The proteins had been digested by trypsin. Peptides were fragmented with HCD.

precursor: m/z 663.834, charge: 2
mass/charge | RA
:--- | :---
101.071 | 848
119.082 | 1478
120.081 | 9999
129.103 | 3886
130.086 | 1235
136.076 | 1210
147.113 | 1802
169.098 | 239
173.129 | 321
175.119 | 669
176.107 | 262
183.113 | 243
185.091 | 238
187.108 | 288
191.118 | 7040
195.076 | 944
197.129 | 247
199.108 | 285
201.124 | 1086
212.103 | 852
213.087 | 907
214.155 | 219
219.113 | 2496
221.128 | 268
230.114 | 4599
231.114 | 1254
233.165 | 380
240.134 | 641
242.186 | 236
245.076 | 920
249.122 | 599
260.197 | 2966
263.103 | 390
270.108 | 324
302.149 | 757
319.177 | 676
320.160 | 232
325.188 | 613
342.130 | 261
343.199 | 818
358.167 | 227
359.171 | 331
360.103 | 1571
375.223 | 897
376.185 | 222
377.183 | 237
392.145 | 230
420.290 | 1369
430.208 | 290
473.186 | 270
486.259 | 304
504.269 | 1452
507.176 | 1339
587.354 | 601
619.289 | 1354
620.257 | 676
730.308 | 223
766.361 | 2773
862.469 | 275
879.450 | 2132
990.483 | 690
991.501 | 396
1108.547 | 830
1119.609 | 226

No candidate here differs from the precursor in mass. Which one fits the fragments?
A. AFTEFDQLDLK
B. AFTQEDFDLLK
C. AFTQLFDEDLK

C, that is, AFTQLFDEDLK.

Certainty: confident, 99%
Matched peaks: 101.071 (immonium Q); 120.081 (immonium F); 129.103 (y1-H2O); 130.086 (y1-NH3); 147.113 (y1); 191.118 (a2); 212.103 (internal TQ-H2O); 219.113 (b2); 221.128 (internal FT-CO); 230.114 (internal TQ); 231.114 (internal FT-H2O); 242.186 (y2-H2O); 245.076 (internal DE); 249.122 (internal FT); 260.197 (y2); 263.103 (internal FD); 302.149 (b3-H2O); 320.160 (b3); 325.188 (internal TQL-H2O); 343.199 (internal TQL); 359.171 (internal FTQ-H2O); 360.103 (internal DED); 375.223 (y3); 376.185 (internal LFD); 377.183 (internal FTQ); 392.145 (internal FDE); 430.208 (b4-H2O); 473.186 (internal DEDL); 486.259 (y4-H2O); 504.269 (y4); 507.176 (internal FDED); 619.289 (y5); 766.361 (y6); 879.450 (y7); 990.483 (y8-NH3); 1108.547 (y9)